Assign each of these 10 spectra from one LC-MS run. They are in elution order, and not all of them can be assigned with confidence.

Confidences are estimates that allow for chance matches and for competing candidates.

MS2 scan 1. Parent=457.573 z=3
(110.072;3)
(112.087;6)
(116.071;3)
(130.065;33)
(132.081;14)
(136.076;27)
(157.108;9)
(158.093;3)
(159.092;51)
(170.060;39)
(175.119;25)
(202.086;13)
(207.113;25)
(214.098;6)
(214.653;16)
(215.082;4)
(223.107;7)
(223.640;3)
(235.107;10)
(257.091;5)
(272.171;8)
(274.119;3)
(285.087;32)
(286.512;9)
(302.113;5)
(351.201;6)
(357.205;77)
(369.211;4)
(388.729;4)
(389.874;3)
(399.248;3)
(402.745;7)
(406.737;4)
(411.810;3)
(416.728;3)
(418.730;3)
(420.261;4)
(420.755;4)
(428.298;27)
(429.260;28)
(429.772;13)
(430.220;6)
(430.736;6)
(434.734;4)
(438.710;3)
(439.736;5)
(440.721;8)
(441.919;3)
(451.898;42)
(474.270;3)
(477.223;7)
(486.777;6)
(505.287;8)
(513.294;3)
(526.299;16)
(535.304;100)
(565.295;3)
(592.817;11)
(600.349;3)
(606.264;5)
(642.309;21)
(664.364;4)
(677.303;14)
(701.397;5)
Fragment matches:
- 112.087: imm(R-NH3)
- 157.108: y1-H2O
- 158.093: y1-NH3
- 159.092: imm(W)
- 175.119: y1
- 214.653: y3^2
- 272.171: y2
- 274.119: a2
- 302.113: b2
- 351.201: y6^2
- 357.205: y9^3
- 369.211: PDK[Dimethyl] internal
- 420.261: y7-H2O^2
- 420.755: y7-NH3^2
- 428.298: y3
- 429.260: y7^2
- 451.898: p-NH3^3
- 486.777: y8^2
- 526.299: y4-NH3
- 535.304: y9^2
- 592.817: y10^2
- 600.349: y5
- 642.309: PDK[Dimethyl]TGD internal
- 701.397: y6
Likeliest peptide: WDPDK[Dimethyl]TGDK[Dimethyl]PR, strong, 90%
Molecular formula: C61H95N17O19; Calculated monoisotopic mass: 1369.6990 Da; Measured neutral mass: 1369.697 Da

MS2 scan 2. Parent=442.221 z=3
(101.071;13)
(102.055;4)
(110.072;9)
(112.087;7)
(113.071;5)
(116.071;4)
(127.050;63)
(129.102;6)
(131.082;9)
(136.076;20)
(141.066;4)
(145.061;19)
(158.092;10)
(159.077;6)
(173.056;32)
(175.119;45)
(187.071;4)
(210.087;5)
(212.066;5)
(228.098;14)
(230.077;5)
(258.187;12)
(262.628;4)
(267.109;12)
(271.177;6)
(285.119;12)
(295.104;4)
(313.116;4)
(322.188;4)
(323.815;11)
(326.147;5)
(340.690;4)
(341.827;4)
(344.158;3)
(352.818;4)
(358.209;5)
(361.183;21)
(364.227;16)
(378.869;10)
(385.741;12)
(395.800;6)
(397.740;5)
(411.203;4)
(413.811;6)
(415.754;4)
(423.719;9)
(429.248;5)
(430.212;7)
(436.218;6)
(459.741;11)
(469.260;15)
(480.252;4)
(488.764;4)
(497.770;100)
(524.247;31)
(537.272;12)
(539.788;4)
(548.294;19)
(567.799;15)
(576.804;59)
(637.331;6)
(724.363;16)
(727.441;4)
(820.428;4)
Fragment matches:
- 102.055: imm(E)
- 112.087: imm(R-NH3)
- 131.082: GT-CO internal
- 136.076: imm(Y)
- 141.066: GT-H2O internal
- 145.061: a2
- 158.092: y1-NH3
- 159.077: GT internal
- 173.056: b2
- 175.119: y1
- 187.071: GE internal
- 212.066: b3-H2O
- 230.077: b3
- 262.628: y4^2
- 271.177: GGK[Dimethyl] internal
- 313.116: b4-H2O
- 344.158: y3-NH3
- 358.209: GGK[Dimethyl]S internal
- 361.183: y3
- 436.218: p-H2O^3
- 469.260: y8^2
- 488.764: y9-H2O^2
- 497.770: y9^2
- 524.247: y4
- 548.294: y10^2
- 567.799: y11-H2O^2
- 576.804: y11^2
- 637.331: y5
- 724.363: y6
Likeliest peptide: GDGTGGK[Dimethyl]SIYGER, strong, 90%
Molecular formula: C55H89N17O21; Calculated monoisotopic mass: 1323.6419 Da; Measured neutral mass: 1323.641 Da

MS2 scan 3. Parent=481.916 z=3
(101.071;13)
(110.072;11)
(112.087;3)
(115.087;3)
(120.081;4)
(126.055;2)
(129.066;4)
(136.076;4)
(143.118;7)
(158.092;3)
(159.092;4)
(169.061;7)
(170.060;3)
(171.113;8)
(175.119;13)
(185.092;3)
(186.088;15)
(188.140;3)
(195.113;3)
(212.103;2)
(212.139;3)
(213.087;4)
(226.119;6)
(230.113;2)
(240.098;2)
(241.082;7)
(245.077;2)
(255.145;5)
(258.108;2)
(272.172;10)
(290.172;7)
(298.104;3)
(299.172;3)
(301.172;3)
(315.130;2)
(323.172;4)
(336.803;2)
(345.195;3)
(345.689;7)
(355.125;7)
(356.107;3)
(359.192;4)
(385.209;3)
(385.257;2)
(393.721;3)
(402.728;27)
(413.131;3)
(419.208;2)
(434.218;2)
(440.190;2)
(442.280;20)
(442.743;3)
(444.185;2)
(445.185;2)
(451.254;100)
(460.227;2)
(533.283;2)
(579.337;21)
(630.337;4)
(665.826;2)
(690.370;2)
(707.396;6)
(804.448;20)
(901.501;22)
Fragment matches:
- 101.071: imm(Q)
- 110.072: imm(H)
- 112.087: imm(R-NH3)
- 143.118: a2
- 158.092: y1-NH3
- 171.113: b2
- 175.119: y1
- 185.092: DP-CO internal
- 186.088: GQ internal
- 195.113: PP internal
- 213.087: DP internal
- 226.119: PQ internal
- 230.113: QE-CO internal
- 240.098: QE-H2O internal
- 245.077: ED internal
- 255.145: y2-NH3
- 258.108: QE internal
- 272.172: y2
- 290.172: y5^2
- 299.172: b3
- 315.130: GQE internal
- 323.172: PPQ internal
- 345.689: y6-NH3^2
- 385.257: y3
- 402.728: y7^2
- 442.280: y4
- 442.743: y8-NH3^2
- 451.254: y8^2
- 533.283: PQHGL internal
- 579.337: y5
- 630.337: PPQHGL internal
- 665.826: y12^2
- 690.370: y6-NH3
- 707.396: y6
- 804.448: y7
- 901.501: y8
Likeliest peptide: LGQEDPPQHGLPR, very strong, 99%
Molecular formula: C62H98N20O20; Calculated monoisotopic mass: 1442.7266 Da; Measured neutral mass: 1442.726 Da

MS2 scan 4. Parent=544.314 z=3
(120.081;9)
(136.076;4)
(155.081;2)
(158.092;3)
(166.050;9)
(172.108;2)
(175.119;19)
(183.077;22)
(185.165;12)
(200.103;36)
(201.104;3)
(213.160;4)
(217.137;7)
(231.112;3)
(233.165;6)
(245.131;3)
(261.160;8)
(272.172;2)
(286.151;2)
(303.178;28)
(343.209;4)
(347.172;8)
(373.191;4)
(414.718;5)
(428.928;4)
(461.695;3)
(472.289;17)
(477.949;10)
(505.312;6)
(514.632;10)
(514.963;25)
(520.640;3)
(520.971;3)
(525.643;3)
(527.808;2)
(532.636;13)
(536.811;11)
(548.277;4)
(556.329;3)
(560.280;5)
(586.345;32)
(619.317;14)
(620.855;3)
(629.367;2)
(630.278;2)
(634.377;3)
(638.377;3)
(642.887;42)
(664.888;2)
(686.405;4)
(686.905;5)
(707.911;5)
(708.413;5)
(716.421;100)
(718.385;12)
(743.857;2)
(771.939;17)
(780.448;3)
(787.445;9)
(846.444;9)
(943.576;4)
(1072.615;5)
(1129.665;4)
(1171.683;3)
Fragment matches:
- 120.081: imm(F)
- 158.092: y1-NH3
- 172.108: a2
- 175.119: y1
- 183.077: b2-NH3
- 185.165: LV-CO internal
- 200.103: b2
- 201.104: b2 13C
- 213.160: LV internal
- 233.165: FL-CO internal
- 261.160: FL internal
- 286.151: y2-NH3
- 303.178: y2
- 347.172: b3
- 428.928: y10^3
- 472.289: y7^2
- 477.949: y11^3
- 520.640: y12^3
- 520.971: y12^3 13C
- 536.811: y8^2
- 560.280: y4
- 586.345: y9^2
- 634.377: y10-NH3^2
- 642.887: y10^2
- 664.888: b11^2
- 707.911: y11-NH3^2
- 708.413: y11-NH3^2 13C
- 716.421: y11^2
- 771.939: y12-NH3^2
- 780.448: y12^2
- 787.445: y6
- 943.576: y7
- 1072.615: y8
- 1171.683: y9
Likeliest peptide: AQFLVEK[Dimethyl]AK[Dimethyl]QEQR, strong, 90%
Molecular formula: C73H123N21O21; Calculated monoisotopic mass: 1629.9202 Da; Measured neutral mass: 1629.920 Da

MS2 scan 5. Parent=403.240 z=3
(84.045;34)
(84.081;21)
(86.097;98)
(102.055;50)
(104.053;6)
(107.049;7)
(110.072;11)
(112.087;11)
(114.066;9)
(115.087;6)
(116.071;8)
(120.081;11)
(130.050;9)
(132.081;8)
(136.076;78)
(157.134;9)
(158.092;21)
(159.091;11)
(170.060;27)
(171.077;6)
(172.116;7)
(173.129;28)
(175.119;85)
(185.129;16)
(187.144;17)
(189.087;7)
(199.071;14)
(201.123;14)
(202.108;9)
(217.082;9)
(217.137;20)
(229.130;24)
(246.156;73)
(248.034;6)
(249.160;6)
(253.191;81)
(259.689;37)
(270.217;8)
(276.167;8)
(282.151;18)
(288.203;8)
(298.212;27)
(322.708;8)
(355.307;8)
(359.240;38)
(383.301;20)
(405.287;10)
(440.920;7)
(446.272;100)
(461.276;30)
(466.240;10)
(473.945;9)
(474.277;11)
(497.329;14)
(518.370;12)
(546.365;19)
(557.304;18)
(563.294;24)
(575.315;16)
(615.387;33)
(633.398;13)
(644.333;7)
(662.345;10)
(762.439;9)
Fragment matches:
- 84.045: imm(E-H2O)
- 86.097: imm(L/I)
- 102.055: imm(E)
- 112.087: imm(R-NH3)
- 136.076: imm(Y)
- 157.134: LA-CO internal
- 158.092: y1-NH3
- 173.129: SL-CO internal
- 175.119: y1
- 185.129: LA internal
- 189.087: SE-CO internal
- 199.071: SE-H2O internal
- 201.123: SL internal
- 217.082: SE internal
- 229.130: y2-NH3
- 246.156: y2
- 253.191: b2-NH3
- 270.217: b2
- 355.307: a3
- 359.240: y3
- 383.301: b3
- 446.272: y4
- 518.370: a4
- 546.365: b4
- 557.304: y5-H2O
- 575.315: y5
- 615.387: b5-H2O
- 633.398: b5
- 644.333: y6-H2O
- 662.345: y6
- 762.439: b6
Likeliest peptide: IK[Dimethyl]LYSESLAR, strong, 90%
Molecular formula: C55H94N14O16; Calculated monoisotopic mass: 1206.6972 Da; Measured neutral mass: 1206.698 Da

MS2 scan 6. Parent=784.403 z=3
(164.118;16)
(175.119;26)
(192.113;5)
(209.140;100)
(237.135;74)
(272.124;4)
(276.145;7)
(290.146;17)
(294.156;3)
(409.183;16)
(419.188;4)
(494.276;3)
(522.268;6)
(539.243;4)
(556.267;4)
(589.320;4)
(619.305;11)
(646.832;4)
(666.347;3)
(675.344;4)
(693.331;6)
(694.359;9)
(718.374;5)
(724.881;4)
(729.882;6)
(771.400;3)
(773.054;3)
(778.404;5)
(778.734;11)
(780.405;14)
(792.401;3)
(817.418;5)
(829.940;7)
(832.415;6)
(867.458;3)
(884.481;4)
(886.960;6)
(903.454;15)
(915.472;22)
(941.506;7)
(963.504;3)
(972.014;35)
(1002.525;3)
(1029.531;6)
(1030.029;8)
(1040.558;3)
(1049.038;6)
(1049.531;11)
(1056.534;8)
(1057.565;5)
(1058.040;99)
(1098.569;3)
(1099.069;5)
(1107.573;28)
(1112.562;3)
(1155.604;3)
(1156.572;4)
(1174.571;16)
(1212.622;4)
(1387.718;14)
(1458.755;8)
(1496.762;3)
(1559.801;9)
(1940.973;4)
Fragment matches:
- 175.119: y1
- 209.140: a2
- 237.135: b2
- 272.124: VGD internal
- 276.145: b3-H2O
- 290.146: y2
- 294.156: b3
- 409.183: b4
- 419.188: y3
- 494.276: a5
- 522.268: b5
- 589.320: b12^2
- 619.305: y5
- 646.832: b13^2
- 675.344: b14^2
- 693.331: b7
- 694.359: y13^2
- 718.374: y6
- 724.881: b15^2
- 729.882: y14^2
- 771.400: y15-H2O^2
- 778.404: p-H2O^3
- 778.734: p-NH3^3
- 780.405: y15^2
- 792.401: b8
- 817.418: b17^2
- 829.940: y16^2
- 832.415: y7
- 886.960: y17^2
- 903.454: y8
- 915.472: y18^2
- 963.504: y19-NH3^2
- 972.014: y19^2
- 1002.525: y9
- 1029.531: y20^2
- 1030.029: y20^2 13C
- 1049.038: y21-H2O^2
- 1049.531: y21-NH3^2
- 1058.040: y21^2
- 1098.569: y22-H2O^2
- 1099.069: y22-H2O^2 13C
- 1107.573: y22^2
- 1174.571: y11
- 1387.718: y13
- 1458.755: y14
- 1559.801: y15
Likeliest peptide: HVGDLGNVTAGK[Dimethyl]DGVANVSIEDR, moderate, 75%
Measured neutral mass: 2350.187 Da

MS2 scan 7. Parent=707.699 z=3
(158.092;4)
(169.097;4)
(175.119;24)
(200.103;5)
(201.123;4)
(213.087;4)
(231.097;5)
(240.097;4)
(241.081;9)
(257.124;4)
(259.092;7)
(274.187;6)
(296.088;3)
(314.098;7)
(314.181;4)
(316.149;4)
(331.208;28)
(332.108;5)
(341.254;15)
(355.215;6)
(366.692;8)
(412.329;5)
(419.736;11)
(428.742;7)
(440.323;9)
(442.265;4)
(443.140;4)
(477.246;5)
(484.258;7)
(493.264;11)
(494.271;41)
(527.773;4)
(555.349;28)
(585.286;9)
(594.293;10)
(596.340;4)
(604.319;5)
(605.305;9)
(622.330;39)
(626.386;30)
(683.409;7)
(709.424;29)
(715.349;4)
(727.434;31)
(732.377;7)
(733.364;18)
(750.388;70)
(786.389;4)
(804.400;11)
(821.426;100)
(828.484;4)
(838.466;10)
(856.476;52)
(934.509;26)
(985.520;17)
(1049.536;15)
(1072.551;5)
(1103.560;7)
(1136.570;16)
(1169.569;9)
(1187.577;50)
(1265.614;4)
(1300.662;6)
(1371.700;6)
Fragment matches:
- 158.092: y1-NH3
- 175.119: y1
- 200.103: AQ internal
- 213.087: TE-H2O internal
- 231.097: TE internal
- 241.081: EE-H2O internal
- 257.124: QQ internal
- 259.092: EE internal
- 274.187: y2
- 314.098: ESD-H2O internal
- 314.181: y3-NH3
- 316.149: SDL internal
- 331.208: y3
- 332.108: ESD internal
- 341.254: b3
- 355.215: b7-H2O^2
- 412.329: a4
- 419.736: b8-H2O^2
- 428.742: b8^2
- 440.323: b4
- 442.265: AK[Dimethyl]VD internal
- 477.246: y4-NH3
- 484.258: b9-H2O^2
- 493.264: b9^2
- 494.271: y4
- 527.773: b10-H2O^2
- 555.349: b5
- 585.286: b11-H2O^2
- 594.293: b11^2
- 605.305: y5-NH3
- 622.330: y5
- 626.386: b6
- 709.424: b7-H2O
- 727.434: b7
- 733.364: y6-NH3
- 750.388: y6
- 804.400: y7-NH3
- 821.426: y7
- 828.484: a8
- 838.466: b8-H2O
- 856.476: b8
- 934.509: y8
- 985.520: b9
- 1049.536: y9
- 1072.551: b10
- 1136.570: y10
- 1169.569: b11-H2O
- 1187.577: b11
- 1265.614: y11
- 1300.662: b12
- 1371.700: b13
Likeliest peptide: LAK[Dimethyl]VDATEESDLAQQYGVR, strong, 85%
Molecular formula: C91H149N25O33; Calculated monoisotopic mass: 2120.0750 Da; Measured neutral mass: 2120.075 Da

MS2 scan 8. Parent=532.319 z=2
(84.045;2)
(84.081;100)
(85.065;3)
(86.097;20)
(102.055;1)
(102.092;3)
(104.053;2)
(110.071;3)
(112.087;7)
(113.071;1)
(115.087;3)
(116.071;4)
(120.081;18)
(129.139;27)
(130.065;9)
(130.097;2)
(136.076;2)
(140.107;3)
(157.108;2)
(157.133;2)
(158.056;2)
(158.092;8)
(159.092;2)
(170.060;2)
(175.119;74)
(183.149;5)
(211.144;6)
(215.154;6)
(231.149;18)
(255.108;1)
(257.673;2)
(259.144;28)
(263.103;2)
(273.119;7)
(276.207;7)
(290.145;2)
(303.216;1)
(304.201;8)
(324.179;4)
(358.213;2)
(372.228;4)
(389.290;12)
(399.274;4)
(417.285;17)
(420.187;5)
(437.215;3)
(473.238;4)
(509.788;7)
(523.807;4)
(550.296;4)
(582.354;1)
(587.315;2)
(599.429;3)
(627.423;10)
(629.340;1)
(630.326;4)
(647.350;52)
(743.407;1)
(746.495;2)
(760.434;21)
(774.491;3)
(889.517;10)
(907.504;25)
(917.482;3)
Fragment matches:
- 84.081: imm(K-NH3)
- 86.097: imm(L/I)
- 112.087: imm(R-NH3)
- 120.081: imm(F)
- 129.139: a1
- 157.108: y1-H2O
- 157.133: b1
- 158.092: y1-NH3
- 175.119: y1
- 183.149: LP-CO internal
- 211.144: LP internal
- 257.673: b4^2
- 263.103: FD internal
- 273.119: y2-NH3
- 276.207: a2
- 290.145: y2
- 304.201: b2
- 324.179: y5^2
- 358.213: FLP internal
- 389.290: a3
- 399.274: b3-H2O
- 417.285: b3
- 420.187: y3-NH3
- 437.215: y3
- 473.238: PLFD internal
- 523.807: p-NH3^2
- 550.296: y4
- 599.429: a5
- 627.423: b5
- 629.340: y5-H2O
- 630.326: y5-NH3
- 647.350: y5
- 743.407: y6-NH3
- 746.495: a6
- 760.434: y6
- 774.491: b6
- 889.517: b7
- 907.504: y7
Likeliest peptide: [Dimethyl]-KFLPLFDR, weak, 55%; else K[Dimethyl]FLPLFDR, very weak, 30%
Measured neutral mass: 1062.623 Da

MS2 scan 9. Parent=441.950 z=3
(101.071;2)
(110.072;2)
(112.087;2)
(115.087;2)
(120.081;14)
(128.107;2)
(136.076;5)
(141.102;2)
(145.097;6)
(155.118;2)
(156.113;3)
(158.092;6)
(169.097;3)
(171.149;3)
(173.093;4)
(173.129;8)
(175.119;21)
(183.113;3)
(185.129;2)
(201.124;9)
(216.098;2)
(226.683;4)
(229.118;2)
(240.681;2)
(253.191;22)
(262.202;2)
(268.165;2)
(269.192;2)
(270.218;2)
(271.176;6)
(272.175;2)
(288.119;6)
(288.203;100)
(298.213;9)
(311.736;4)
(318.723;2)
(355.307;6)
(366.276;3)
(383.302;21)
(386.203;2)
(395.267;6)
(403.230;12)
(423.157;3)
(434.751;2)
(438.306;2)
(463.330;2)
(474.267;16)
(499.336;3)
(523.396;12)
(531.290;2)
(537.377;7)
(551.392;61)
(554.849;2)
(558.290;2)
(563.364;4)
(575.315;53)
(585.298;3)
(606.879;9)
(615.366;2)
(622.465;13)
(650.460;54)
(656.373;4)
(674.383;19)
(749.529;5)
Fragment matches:
- 112.087: imm(R-NH3)
- 141.102: PA-CO internal
- 145.097: TA-CO internal
- 158.092: y1-NH3
- 169.097: PA internal
- 173.093: TA internal
- 173.129: VT-CO internal
- 175.119: y1
- 183.113: VT-H2O internal
- 201.124: VT internal
- 229.118: DL internal
- 240.681: b4^2
- 253.191: b2-NH3
- 268.165: PAV internal
- 270.218: b2
- 271.176: y2-NH3
- 288.119: TAD internal
- 288.203: y2
- 355.307: a3
- 366.276: b3-NH3
- 383.302: b3
- 386.203: y3-NH3
- 403.230: y3
- 438.306: K[Dimethyl]LPA internal
- 463.330: b4-NH3
- 474.267: y4
- 523.396: a5
- 551.392: b5
- 558.290: y5-NH3
- 575.315: y5
- 622.465: a6
- 650.460: b6
- 656.373: y6-H2O
- 674.383: y6
- 749.529: b7
Likeliest peptide: LK[Dimethyl]LPAVVTADLR, strong, 90%
Molecular formula: C61H110N16O16; Calculated monoisotopic mass: 1322.8286 Da; Measured neutral mass: 1322.828 Da

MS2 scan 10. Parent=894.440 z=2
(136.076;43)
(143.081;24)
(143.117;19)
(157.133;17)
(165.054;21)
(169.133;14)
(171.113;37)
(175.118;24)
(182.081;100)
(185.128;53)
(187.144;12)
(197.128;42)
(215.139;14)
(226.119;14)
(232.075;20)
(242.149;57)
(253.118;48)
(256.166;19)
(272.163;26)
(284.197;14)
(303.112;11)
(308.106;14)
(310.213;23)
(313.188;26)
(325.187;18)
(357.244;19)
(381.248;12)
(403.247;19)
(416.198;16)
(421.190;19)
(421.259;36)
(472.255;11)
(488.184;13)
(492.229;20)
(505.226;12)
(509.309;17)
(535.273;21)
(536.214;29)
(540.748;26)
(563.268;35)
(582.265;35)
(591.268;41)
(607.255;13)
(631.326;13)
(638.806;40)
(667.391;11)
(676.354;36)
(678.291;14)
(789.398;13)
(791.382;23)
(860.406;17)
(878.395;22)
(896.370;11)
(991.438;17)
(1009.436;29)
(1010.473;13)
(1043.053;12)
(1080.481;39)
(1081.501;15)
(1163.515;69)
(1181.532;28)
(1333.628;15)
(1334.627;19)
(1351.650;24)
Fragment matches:
- 136.076: imm(Y)
- 143.081: AA internal
- 143.117: LG-CO internal
- 157.133: a2
- 171.113: LG internal
- 182.081: y1
- 185.128: b2
- 187.144: TL-CO internal
- 197.128: TL-H2O internal
- 215.139: TL internal
- 232.075: AC[Carbamidomethyl] internal
- 242.149: GLA internal
- 253.118: y2
- 256.166: b3
- 272.163: TLG internal
- 284.197: LGL internal
- 303.112: AAC[Carbamidomethyl] internal
- 308.106: C[Carbamidomethyl]F internal
- 313.188: GLAA internal
- 416.198: b4
- 421.190: C[Carbamidomethyl]FL internal
- 492.229: AC[Carbamidomethyl]FL internal
- 535.273: a5
- 536.214: C[Carbamidomethyl]FLD internal
- 563.268: b5
- 676.354: b6
- 791.382: b7
- 860.406: b8-H2O
- 878.395: b8
- 991.438: b9-H2O
- 1009.436: b9
- 1080.481: b10
- 1163.515: b11-H2O
- 1181.532: b11
- 1333.628: b13-H2O
- 1334.627: b13-H2O 13C
- 1351.650: b13
Likeliest peptide: LAAC[Carbamidomethyl]FLDSMATLGLAAY, very strong, 99%
Molecular formula: C80H126N18O24S2; Calculated monoisotopic mass: 1786.8634 Da; Measured neutral mass: 1786.865 Da

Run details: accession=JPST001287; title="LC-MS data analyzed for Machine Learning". Material from Mus musculus was analysed. Sample conditions: strain: C57BL/6; material: liver; health: healthy adult male; extract: tryptic and Lys-C peptides; mix: light and heavy dimethyl-labelled liver digest 1:1. Protein digestion was performed with trypsin. Instrument | Q Exactive.